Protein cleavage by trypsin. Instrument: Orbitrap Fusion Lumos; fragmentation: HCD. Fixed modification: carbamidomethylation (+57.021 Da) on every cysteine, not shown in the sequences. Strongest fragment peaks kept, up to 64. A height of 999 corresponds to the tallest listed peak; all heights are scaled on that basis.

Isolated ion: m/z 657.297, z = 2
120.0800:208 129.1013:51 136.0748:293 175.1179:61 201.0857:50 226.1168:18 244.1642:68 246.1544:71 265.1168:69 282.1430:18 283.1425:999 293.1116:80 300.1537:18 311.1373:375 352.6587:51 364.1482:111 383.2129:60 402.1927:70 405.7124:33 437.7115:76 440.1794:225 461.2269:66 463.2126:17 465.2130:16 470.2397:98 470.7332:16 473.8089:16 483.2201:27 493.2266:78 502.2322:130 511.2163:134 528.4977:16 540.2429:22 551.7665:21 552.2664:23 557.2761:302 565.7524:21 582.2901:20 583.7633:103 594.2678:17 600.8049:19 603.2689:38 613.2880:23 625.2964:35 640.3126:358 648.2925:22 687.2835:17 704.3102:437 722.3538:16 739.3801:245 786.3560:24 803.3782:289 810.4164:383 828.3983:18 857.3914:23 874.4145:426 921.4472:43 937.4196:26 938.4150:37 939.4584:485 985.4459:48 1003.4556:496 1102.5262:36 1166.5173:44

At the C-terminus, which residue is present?
It is arginine (R).

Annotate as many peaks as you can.
283.1425 → a2
1003.4556 → y9
939.4584 → y9-CH4SO
704.3102 → y6
874.4145 → y8
810.4164 → y8-CH4SO
311.1373 → b2
640.3126 → y6-CH4SO
557.2761 → y5
136.0748 → immonium Y
803.3782 → y7
739.3801 → y7-CH4SO
440.1794 → b3
120.0800 → immonium F
511.2163 → b4
502.2322 → y9^2
364.1482 → int. YEA
583.7633 → y10^2
470.2397 → y4
293.1116 → int. YE
493.2266 → y9-H2O^2
437.7115 → y8^2
246.1544 → y2
402.1927 → y7^2
265.1168 → int. YE-CO
175.1179 → y1
383.2129 → y3
352.6587 → y6^2
201.0857 → int. EA
985.4459 → y9-H2O
1166.5173 → y10
1102.5262 → y10-CH4SO
625.2964 → prec-CH4SO^2
405.7124 → y8-CH4SO^2
483.2201 → a4
786.3560 → y7-NH3
552.2664 → y10-CH4SO^2 iso1
857.3914 → y8-NH3
648.2925 → prec-H2O^2
551.7665 → y10-CH4SO^2
300.1537 → int. EAV
282.1430 → int. EAV-H2O
463.2126 → int. YEAV
687.2835 → y6-NH3

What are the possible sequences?
FYEAVM(+15.99)SSHAR, 0.99

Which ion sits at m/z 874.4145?
The ion y8 accounts for m/z 874.4145: the last 8 residues (AVMSSHAR), charge 1+.

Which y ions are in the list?
y1, y2, y3, y4, y5, y6, y7, y8, y9 and y10.

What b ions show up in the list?
b2, b3 and b4.

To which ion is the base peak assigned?
The signal at m/z 283.1425 is annotated a2: the first 2 residues (FY), charge 1+, minus CO.